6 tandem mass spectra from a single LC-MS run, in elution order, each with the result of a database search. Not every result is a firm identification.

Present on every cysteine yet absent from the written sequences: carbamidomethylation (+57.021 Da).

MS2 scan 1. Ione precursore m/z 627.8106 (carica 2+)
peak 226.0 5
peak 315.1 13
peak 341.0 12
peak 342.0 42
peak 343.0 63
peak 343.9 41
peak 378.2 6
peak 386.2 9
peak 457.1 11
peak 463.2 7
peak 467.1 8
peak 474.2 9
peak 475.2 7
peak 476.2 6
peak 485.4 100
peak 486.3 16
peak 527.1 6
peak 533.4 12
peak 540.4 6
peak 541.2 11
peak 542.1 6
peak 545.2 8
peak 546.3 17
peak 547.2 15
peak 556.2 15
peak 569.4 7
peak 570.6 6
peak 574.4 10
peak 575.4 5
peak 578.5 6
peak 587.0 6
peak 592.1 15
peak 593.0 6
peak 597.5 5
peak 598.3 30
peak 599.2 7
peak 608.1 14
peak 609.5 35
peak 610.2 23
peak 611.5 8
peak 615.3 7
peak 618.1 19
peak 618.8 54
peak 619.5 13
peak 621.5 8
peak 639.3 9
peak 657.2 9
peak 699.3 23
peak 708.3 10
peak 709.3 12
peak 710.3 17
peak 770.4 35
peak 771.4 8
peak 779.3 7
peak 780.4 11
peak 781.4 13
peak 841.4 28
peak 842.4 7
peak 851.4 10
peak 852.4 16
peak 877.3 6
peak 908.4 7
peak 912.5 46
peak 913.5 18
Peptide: VSGVAAATGYCAK
Certainty: 99%
Peak assignments: y3 (378.2) | y4 (541.2) | y5 (598.3) | y6 (699.3) | y7 (770.4) | y8 (841.4) | y9 (912.5) | y12++ (578.5) | b6 (485.4) | b10 (877.3) | b8-H2O (639.3) | precursor-H2O++ (618.8) | b6 iso1 (486.3) | y5 iso1 (599.2) | y7 iso1 (771.4) | y8 iso1 (842.4) | y9 iso1 (913.5)

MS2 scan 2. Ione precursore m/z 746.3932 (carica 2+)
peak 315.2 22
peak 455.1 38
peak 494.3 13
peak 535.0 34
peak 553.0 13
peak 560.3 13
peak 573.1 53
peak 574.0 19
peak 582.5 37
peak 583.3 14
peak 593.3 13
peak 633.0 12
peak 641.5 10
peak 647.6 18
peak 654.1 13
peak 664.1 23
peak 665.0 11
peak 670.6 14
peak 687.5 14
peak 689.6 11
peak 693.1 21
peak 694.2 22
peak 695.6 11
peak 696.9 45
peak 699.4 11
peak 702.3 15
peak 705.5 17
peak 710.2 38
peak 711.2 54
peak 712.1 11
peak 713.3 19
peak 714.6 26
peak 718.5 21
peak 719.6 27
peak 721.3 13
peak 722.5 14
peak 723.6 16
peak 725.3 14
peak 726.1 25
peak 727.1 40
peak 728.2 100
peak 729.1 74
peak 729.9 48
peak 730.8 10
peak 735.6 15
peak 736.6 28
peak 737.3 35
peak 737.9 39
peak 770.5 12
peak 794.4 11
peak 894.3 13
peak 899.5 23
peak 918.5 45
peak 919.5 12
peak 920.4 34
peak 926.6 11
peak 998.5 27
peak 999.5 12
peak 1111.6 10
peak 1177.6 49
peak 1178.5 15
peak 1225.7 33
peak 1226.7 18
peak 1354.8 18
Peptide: HENLVEAGVIDPAK
Certainty: 99%
Peak assignments: y3 (315.2) | y7 (699.4) | y8 (770.5) | y9 (899.5) | y10 (998.5) | y11 (1111.6) | y12 (1225.7) | y13 (1354.8) | b4 (494.3) | b5 (593.3) | b6 (722.5) | b11 (1177.6) | b6-NH3 (705.5) | precursor-H2O++ (737.3) | y10 iso1 (999.5) | b11 iso1 (1178.5) | y12 iso1 (1226.7)

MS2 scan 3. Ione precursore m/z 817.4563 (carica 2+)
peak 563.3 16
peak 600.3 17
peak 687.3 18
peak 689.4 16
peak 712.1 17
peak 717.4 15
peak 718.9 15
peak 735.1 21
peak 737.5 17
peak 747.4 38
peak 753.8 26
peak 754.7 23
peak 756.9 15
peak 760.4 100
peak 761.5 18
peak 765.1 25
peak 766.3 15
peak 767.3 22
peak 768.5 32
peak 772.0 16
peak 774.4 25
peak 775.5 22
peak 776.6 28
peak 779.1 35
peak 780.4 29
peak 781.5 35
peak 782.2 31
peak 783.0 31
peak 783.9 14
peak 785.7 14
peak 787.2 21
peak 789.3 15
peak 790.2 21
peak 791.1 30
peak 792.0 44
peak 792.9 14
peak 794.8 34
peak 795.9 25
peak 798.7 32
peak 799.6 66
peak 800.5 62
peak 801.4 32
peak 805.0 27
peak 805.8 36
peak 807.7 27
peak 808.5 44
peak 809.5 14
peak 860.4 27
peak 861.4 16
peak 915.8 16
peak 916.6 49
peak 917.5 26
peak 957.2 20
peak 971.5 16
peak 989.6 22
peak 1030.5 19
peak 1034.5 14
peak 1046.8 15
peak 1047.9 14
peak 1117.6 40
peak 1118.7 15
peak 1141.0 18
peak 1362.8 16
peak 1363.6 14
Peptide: FLQGASGLLFTNLPR
Certainty: 90%
Peak assignments: y5 (600.3) | y6 (747.4) | y7 (860.4) | y9 (1030.5) | y10 (1117.6) | b8 (774.4) | b10 (1034.5) | b13 (1362.8) | precursor-H2O++ (808.5) | y7 iso1 (861.4) | y10 iso1 (1118.7) | b13 iso1 (1363.6)

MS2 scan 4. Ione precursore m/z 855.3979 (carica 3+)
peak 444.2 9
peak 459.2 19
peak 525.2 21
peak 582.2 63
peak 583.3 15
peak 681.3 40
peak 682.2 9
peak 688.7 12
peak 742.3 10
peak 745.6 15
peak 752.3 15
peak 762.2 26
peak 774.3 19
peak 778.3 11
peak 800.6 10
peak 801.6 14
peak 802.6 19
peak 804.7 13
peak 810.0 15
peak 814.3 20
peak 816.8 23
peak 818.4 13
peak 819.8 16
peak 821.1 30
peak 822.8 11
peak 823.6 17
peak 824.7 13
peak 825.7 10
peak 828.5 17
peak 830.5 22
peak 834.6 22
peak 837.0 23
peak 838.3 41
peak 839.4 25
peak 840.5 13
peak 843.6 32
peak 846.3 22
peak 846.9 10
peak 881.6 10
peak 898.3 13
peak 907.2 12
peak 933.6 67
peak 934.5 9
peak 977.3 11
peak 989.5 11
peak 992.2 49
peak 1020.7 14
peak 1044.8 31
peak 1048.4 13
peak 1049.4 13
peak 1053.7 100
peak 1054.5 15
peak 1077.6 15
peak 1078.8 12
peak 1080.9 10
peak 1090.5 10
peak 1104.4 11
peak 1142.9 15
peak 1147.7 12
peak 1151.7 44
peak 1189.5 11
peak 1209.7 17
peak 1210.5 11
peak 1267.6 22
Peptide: DFPVPYVNSAVEEDYSAVGGGYTK
Certainty: 90%
Peak assignments: y5 (525.2) | y6 (582.2) | y7 (681.3) | y8 (752.3) | y9 (839.4) | y16++ (816.8) | y20++ (1053.7) | y22++ (1151.7) | b4 (459.2) | b7 (818.4) | b10 (1090.5) | b11 (1189.5) | b18++ (992.2) | b19++ (1020.7) | b21++ (1077.6) | b23++ (1209.7) | b17-H2O++ (933.6) | y6 iso1 (583.3) | y7 iso1 (682.2) | y9 iso1 (840.5)

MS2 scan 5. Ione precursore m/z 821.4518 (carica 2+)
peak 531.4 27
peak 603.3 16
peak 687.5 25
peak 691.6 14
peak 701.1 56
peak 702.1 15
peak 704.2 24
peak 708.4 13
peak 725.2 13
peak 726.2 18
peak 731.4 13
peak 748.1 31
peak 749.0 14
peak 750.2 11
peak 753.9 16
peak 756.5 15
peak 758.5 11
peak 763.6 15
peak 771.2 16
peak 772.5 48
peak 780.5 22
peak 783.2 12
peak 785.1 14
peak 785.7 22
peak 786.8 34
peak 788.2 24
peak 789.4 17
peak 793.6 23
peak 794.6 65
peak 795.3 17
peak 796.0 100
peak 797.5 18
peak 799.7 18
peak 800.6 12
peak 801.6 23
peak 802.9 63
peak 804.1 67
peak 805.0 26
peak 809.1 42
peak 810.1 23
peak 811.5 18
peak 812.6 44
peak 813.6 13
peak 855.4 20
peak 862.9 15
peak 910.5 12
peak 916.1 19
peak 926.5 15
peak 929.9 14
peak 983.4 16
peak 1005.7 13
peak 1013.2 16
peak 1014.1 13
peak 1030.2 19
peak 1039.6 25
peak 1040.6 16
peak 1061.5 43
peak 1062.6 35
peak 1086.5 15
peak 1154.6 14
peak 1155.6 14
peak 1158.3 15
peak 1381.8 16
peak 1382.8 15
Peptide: FRPVLLEALDNLNQ
Certainty: 45%
Close rivals: FRPVLLEAIDNLNQ, 45%
The I/L forms fit the peaks equally well.
Peak assignments, assuming the first: y5 (603.3) | y13++ (748.1) | b7 (855.4) | b8 (926.5) | b9 (1039.6) | b10 (1154.6) | b12 (1381.8) | b6-H2O (708.4) | precursor-H2O++ (812.6) | b9 iso1 (1040.6) | b12 iso1 (1382.8)

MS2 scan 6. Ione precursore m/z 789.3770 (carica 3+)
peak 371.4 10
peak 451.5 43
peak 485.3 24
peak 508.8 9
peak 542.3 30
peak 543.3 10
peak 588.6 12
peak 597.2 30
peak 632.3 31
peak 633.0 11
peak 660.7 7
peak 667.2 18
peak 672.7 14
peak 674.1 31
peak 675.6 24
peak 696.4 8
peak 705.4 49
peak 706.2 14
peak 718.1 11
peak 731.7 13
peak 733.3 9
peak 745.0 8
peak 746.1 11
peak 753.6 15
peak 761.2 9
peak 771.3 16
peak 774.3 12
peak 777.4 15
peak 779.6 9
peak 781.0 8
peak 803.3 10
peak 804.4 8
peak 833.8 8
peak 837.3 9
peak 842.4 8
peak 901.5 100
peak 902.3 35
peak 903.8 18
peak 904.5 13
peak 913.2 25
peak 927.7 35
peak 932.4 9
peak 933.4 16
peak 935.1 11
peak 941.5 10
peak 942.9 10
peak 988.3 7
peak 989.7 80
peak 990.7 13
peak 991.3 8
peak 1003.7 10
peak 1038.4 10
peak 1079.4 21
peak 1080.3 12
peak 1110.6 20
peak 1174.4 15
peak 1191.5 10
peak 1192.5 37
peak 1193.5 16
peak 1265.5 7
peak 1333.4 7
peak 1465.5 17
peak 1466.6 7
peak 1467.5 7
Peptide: WSDADVEEFIASDPVYGPQLK
Certainty: 99%
Peak assignments: y4 (485.3) | y5 (542.3) | y6 (705.4) | y8 (901.5) | y8++ (451.5) | y9++ (508.8) | y13++ (718.1) | y18++ (989.7) | b6 (674.1) | b7 (803.3) | b8 (932.4) | b9 (1079.4) | b10 (1192.5) | b11++ (632.3) | b13 (1465.5) | b13++ (733.3) | b16++ (913.2) | b17++ (941.5) | b20++ (1110.6) | y5 iso1 (543.3) | y6 iso1 (706.2) | b9 iso1 (1080.3) | b10 iso1 (1193.5) | b13 iso1 (1466.6)

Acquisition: Proteins were digested with trypsin. Spectra were acquired by CID fragmentation. Low-resolution MS/MS; allow 0.5 m/z on fragment masses.